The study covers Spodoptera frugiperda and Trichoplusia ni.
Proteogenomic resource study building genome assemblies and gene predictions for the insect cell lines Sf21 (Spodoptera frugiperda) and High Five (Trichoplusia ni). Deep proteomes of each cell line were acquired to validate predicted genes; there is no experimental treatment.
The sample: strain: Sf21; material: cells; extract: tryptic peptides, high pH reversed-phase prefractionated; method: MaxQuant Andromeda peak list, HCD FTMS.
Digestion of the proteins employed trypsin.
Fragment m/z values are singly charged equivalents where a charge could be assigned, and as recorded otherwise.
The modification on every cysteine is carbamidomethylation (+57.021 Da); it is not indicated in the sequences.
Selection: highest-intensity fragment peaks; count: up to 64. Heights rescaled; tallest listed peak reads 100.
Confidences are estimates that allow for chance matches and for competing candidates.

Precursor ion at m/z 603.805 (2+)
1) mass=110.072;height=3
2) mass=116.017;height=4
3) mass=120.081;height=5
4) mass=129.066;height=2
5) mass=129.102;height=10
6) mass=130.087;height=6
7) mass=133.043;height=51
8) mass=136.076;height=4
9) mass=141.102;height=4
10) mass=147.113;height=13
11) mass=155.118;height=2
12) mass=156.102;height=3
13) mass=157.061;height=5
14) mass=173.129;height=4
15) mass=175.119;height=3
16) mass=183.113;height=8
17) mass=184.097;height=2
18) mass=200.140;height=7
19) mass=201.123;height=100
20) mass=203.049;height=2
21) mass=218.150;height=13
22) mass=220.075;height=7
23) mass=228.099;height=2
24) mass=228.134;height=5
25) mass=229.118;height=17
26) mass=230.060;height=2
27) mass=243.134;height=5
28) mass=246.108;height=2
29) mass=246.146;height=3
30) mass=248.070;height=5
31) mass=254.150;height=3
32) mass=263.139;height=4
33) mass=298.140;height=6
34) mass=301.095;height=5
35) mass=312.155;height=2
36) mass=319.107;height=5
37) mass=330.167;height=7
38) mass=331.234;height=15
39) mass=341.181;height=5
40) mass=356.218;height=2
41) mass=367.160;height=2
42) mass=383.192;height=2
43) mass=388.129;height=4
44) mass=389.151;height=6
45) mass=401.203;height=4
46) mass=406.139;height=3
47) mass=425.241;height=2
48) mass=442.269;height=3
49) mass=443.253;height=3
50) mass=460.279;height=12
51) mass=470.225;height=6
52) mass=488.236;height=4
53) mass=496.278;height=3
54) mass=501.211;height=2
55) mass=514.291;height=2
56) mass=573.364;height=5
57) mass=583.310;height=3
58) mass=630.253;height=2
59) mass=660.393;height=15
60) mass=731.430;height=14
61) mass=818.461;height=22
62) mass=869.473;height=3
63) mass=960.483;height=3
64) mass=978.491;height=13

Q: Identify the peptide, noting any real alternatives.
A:
* DLCSASIELAK (prob. 0.99)

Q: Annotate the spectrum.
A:
y1+ +K: 147.113
y2+ +A: 218.150
y3+ +L: 331.234
y4+ +E: 460.279
y5+ +I: 573.364
y6+ +S: 660.393
y7+ +A: 731.430
y8+ +S: 818.461
y9+ +C: 978.491
b2+ +DL: 229.118
b3+ +C: 389.151
y1-H2O+: 129.102
y1-NH3+: 130.087
y2-H2O+: 200.140
y4-H2O+: 442.269
y4-NH3+: 443.253
y9-H2O+: 960.483
a2+: 201.123
CS-CO internal: 220.075
SAS-H2O internal: 228.099
CS-H2O internal: 230.060
IE internal: 243.134
SAS internal: 246.108
CS internal: 248.070
CSA-H2O internal: 301.095
SIE-H2O internal: 312.155
CSA internal: 319.107
SIE internal: 330.167
IEL internal: 356.218
ASIE internal: 401.203
CSAS internal: 406.139
imm. C(cam): 133.043

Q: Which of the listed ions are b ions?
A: b2 and b3.

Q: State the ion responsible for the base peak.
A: You are looking at a2+ at m/z 201.123, which corresponds to the first 2 residues (DL), charge 1+, minus CO.

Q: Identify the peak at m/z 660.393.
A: Identity of m/z 660.393: y6+ - the last 6 residues (SIELAK), charge 1+.

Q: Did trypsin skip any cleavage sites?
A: None.